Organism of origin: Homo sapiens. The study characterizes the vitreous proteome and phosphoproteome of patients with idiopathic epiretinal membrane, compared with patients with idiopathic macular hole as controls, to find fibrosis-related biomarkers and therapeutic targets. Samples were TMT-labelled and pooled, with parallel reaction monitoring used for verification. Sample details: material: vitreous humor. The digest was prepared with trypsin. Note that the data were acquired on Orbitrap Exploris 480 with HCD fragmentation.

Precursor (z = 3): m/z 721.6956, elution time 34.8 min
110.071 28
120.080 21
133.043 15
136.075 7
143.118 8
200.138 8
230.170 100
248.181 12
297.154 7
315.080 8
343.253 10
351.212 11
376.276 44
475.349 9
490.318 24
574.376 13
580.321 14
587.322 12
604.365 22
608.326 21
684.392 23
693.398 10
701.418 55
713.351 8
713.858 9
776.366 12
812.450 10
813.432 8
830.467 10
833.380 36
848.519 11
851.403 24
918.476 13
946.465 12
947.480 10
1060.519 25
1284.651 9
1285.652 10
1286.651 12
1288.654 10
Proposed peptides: {"[TMT6plex]-LC[Carbamidomethyl]M[Oxidation]GS[Dehydrated]GLNLC[Carbamidomethyl]EPNNK[TMT6plex]": "80%", "something unlisted": "20%"}
Measured neutral mass: 2162.065 Da
Fragment assignments:
110.071 28 unknown
120.080 21 unknown
133.043 15 immonium C(cam)
136.075 7 unknown
143.118 8 unknown
200.138 8 unknown
230.170 100 tag ion
248.181 12 unknown
297.154 7 unknown
315.080 8 unknown
343.253 10 b1
351.212 11 y4^2
376.276 44 y1
475.349 9 unknown
490.318 24 y2
574.376 13 unknown
580.321 14 unknown
587.322 12 unknown
604.365 22 y3
608.326 21 unknown
684.392 23 y4-17
693.398 10 unknown
701.418 55 y4
713.351 8 unknown
713.858 9 unknown
776.366 12 b5
812.450 10 y5-18
813.432 8 y5-17
830.467 10 y5
833.380 36 b6
848.519 11 unknown
851.403 24 unknown
918.476 13 a7
946.465 12 b7
947.480 10 unknown
1060.519 25 b8
1284.651 9 unknown
1285.652 10 unknown
1286.651 12 unknown
1288.654 10 unknown